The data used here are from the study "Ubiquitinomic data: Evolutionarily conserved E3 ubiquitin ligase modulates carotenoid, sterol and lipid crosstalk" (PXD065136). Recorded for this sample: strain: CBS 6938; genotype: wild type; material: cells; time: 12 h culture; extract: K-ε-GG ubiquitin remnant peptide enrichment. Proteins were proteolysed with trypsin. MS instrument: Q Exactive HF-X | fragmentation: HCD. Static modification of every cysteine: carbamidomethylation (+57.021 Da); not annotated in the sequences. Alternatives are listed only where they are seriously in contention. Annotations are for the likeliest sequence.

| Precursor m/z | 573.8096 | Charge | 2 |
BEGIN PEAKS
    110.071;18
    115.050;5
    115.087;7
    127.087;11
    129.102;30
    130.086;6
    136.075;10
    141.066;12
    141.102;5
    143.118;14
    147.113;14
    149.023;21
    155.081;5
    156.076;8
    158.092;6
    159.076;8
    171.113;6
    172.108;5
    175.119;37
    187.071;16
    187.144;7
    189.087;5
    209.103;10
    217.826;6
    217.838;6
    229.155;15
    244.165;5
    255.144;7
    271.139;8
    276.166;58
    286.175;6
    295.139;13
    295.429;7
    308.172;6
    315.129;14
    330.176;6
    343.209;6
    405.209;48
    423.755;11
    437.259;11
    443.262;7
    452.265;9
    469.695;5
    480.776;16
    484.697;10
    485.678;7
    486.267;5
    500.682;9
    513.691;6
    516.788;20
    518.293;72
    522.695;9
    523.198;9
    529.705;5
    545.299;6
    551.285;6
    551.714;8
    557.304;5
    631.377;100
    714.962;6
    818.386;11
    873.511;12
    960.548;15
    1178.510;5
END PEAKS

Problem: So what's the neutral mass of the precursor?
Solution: M = (m/z − 1.00728) × 2 = 1145.605 Da.

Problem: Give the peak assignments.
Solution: {"175.119": "y1", "276.166": "y2", "405.209": "y3", "518.293": "y4", "631.377": "y5", "873.511": "y6", "437.259": "y6^2", "960.548": "y7", "480.776": "y7^2", "187.071": "b2", "158.092": "y1-NH3", "159.076": "a2", "330.176": "SK[GG] internal", "443.262": "SK[GG]L internal"}

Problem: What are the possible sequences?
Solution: ADSK[GG]LLETR, probability 99%

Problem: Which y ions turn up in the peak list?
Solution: y1, y2, y3, y4, y5, y6 and y7.

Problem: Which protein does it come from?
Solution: Mfs general substrate transporter (A0A0F7SGM1), residues 83 to 91.

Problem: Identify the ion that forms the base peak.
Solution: The peak at m/z 631.377 is assigned to y5, which represents the last 5 residues (LLETR), charge 1+.

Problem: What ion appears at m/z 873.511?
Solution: m/z 873.511, ion y6, the last 6 residues (KLLETR), charge 1+.